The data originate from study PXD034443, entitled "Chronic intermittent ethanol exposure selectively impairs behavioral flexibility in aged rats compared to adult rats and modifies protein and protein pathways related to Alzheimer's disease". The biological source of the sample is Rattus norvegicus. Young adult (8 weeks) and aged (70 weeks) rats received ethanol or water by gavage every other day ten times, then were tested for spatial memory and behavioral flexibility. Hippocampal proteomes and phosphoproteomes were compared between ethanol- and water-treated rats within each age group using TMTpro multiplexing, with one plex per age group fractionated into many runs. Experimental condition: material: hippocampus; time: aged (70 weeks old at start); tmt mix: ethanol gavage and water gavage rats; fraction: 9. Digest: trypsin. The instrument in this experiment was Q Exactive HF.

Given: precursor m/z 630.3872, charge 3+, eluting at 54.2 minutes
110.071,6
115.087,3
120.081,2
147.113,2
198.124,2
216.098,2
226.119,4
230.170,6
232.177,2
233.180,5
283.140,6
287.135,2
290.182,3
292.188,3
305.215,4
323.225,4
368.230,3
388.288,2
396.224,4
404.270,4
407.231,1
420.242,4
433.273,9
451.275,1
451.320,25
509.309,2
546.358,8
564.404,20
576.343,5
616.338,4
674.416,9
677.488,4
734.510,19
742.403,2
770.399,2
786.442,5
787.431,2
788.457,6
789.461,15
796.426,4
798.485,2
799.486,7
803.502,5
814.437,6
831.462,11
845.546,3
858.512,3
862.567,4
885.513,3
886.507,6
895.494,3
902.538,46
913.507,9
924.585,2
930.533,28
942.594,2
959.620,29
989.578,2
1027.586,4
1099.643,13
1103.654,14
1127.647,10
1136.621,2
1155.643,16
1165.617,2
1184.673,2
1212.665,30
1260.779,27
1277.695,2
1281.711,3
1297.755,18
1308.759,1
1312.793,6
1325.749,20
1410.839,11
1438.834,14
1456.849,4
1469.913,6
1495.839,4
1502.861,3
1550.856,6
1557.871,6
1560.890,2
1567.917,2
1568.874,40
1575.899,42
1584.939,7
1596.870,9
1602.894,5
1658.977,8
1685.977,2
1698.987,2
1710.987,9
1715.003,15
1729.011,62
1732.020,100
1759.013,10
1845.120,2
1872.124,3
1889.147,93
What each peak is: y1 +K(tmtpro) = 451.320; y2 +L = 564.404; y3 +L = 677.488; y4 +G = 734.510; y5 +Q = 862.567; y6 +P = 959.620; y11 = 1469.913; b1 +(tmtpro)-D = 420.242; b2 +R = 576.343; b5 +GPT = 831.462; b6 +V = 930.533; b7 +P = 1027.586; b8 +Q = 1155.643; b9 +G = 1212.665; b10 +L = 1325.749; b11 +L = 1438.834; y5-17 = 845.546; y6-17 = 942.594; b3-17 = 616.338; b5-17 = 814.437; b5-18^2 = 407.231; b6-17 = 913.507; a6 = 902.538; a8 = 1127.647; a9 = 1184.673; a10 = 1297.755; a11 = 1410.839; precursor = 1889.147; int(PQG) = 283.140; int(PQGL) = 396.224; int(PQGLL) = 509.309; whole tag = 305.215
Proposed peptides:
#1 (tmtpro)-DRGPTVPQGLLK(tmtpro) 0.99
Mods: a TMTpro tag on the N-terminus and a TMTpro tag on K12
Chemical formula: C72[13C]14H147N19[15N]4O23
Monoisotopic mass: 1888.1391 Da
Intensity explained: 45%
Cleavages seen: 9 of 11
Order taken from the database: G3-T5